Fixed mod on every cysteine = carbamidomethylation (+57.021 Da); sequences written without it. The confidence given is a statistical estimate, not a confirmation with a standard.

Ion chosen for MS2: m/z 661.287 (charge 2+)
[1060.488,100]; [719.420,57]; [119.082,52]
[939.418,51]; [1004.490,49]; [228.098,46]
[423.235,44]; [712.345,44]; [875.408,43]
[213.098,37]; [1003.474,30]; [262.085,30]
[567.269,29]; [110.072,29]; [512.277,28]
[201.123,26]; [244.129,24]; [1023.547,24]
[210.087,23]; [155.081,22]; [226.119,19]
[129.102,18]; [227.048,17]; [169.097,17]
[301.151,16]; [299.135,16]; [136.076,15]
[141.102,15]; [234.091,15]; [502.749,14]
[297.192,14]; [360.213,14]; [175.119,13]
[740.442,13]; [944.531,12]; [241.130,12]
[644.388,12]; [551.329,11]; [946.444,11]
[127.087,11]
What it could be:
1) TCGGAYGMSVYR - 99%
Matched intensity: 28%
Backbone bonds with an ion: 6 of 11
Source protein: Beta-1,6-N-acetylglucosaminyltransferase, contains WSC domain (A0A0F7SHT6)
Residues: 512-523
Peak assignments:
* 175.119 = y1 +R
* 712.345 = y6
* 875.408 = y7 +Y
* 946.444 = y8 +A
* 1003.474 = y9 +G
* 1060.488 = y10 +G
* 262.085 = b2 +TC
* 234.091 = a2
* 136.076 = immonium Y

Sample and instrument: Source species: Phaffia rhodozyma. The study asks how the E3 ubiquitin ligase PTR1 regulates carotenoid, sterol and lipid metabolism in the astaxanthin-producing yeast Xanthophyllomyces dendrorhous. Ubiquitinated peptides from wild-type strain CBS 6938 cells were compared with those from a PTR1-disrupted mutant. The sample: strain: CBS 6938; genotype: wild type; material: cells; time: 12 h culture; extract: K-ε-GG ubiquitin remnant peptide enrichment. Digestion enzyme: trypsin. Spectra from Q Exactive HF-X, fragmentation method HCD.